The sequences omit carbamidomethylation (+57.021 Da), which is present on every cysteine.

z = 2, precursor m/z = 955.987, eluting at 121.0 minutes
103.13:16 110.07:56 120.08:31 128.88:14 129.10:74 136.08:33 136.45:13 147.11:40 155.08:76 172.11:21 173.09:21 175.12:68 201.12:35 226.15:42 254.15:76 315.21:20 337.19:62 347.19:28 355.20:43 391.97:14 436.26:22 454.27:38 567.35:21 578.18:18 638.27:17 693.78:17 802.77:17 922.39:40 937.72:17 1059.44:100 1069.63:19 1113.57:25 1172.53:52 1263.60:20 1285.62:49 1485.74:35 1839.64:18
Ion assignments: 147.11 y1 +K, 347.19 y3 +AE, 922.39 y8, 1059.44 y9 +H, 1172.53 y10 +I, 1285.62 y11 +L, 1485.74 y13 +TV, 173.09 b2 +AT, 129.10 y1-H2O, 155.08 b2-H2O, 254.15 PGV internal, 355.20 TPGV internal, 454.27 PGVTV internal, 567.35 PGVTVL internal, 110.07 H immonium
Interpretation: ATPGVTVLIHDQTCAAEK (strong)
Elemental formula: C81H135N23O28S
Theoretical neutral mass: 1909.9568 Da
Intensity explained: 57%
Cleavages seen: 8 of 17
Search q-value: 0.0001
Protein: 2-oxoacid:ferredoxin/flavodoxin oxidoreductase, gamma subunit (L490_4197, A0ABR4RHM2)
Residues: 596-613
Order taken from the database: A1-T2, P3-V5, T6-V7, D11-A15, A16-E17

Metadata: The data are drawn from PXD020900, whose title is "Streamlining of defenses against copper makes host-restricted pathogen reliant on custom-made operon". The sample was prepared from Bordetella bronchiseptica. Sample conditions: material: cells; medium: Stainer-Scholte medium. Protease for the digest: trypsin. Source instrument: Q Exactive.